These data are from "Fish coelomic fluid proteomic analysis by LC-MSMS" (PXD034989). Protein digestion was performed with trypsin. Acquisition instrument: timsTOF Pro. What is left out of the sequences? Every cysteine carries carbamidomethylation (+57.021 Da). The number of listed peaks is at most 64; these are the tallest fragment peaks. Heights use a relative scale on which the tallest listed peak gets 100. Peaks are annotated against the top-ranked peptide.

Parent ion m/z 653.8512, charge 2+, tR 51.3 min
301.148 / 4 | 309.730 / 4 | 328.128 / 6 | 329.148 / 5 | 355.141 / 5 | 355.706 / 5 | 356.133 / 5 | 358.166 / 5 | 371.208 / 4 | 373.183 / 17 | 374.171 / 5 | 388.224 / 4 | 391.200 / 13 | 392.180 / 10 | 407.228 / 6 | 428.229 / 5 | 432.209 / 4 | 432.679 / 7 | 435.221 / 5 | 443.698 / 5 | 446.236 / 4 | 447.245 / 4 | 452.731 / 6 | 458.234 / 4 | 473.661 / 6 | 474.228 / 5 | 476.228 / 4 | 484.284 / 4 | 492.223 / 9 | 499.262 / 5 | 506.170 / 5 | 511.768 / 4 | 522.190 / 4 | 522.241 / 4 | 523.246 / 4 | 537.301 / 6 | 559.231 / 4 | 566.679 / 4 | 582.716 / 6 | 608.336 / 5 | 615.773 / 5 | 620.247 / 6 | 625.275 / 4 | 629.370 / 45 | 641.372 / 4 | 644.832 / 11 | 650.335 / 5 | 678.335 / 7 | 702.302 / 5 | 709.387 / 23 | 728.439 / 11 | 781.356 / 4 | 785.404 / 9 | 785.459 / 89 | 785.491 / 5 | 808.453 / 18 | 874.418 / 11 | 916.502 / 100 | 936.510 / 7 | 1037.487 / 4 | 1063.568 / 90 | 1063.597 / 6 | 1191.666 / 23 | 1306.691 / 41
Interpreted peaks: 388.224 = y3; 629.370 = y5; 728.439 = y6; 785.459 = y7; 916.502 = y8; 1063.568 = y9; 1191.666 = y10; 391.200 = b3; 522.241 = b4; 678.335 = b6; 371.208 = y3-NH3; 499.262 = y4-NH3; 373.183 = b3-H2O; 374.171 = b3-NH3; 650.335 = a6; 1306.691 = precursor
Possible identities:
- DKFMGVLQNVR, probability 0.99
Precursor error: +1.2 ppm | Measured neutral mass: 1305.688 Da | Order not shown by the fragments: L7-Q8, N9-R11